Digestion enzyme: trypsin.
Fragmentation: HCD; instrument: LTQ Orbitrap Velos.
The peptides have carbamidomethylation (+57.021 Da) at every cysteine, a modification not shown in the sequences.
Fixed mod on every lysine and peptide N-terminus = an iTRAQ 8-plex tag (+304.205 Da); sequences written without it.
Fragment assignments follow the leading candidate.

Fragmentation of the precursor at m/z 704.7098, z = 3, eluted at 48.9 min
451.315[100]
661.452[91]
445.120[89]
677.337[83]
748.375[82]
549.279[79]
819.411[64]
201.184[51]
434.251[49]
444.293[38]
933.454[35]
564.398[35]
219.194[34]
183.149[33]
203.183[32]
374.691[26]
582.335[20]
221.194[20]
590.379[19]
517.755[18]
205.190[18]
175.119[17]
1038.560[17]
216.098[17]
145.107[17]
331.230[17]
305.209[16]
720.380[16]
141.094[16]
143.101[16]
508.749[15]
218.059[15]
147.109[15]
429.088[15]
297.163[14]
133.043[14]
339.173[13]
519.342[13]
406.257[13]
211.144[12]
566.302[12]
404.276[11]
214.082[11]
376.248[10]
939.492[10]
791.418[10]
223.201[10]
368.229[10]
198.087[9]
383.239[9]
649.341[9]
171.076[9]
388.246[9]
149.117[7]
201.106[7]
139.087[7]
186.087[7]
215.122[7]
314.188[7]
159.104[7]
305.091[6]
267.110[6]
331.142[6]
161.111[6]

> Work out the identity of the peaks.
y1 +K = 451.315; y2 +L = 564.398; y3 +P = 661.452; y3²⁺ = 331.230; b1 +E = 434.251; b2 +D = 549.279; b3 +Q = 677.337; b4 +A = 748.375; b5 +A = 819.411; b6 +N = 933.454; a1 = 406.257; a3 = 649.341; a4 = 720.380; a5 = 791.418; LP-CO internal = 183.149; AN internal = 186.087; NT-H2O internal = 198.087; LP internal = 211.144; NT internal = 216.098; CG internal = 218.059; SCG internal = 305.091; CGL internal = 331.142; immonium C(cam) = 133.043; tag ion = 305.209

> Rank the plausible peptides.
EDQAANTSCGLPLK (confidence 0.99)

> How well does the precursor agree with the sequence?
The error is -3.1 ppm relative to the theoretical m/z of 704.7120.

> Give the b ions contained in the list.
b1, b2, b3, b4, b5 and b6.

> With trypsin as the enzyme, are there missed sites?
No missed sites.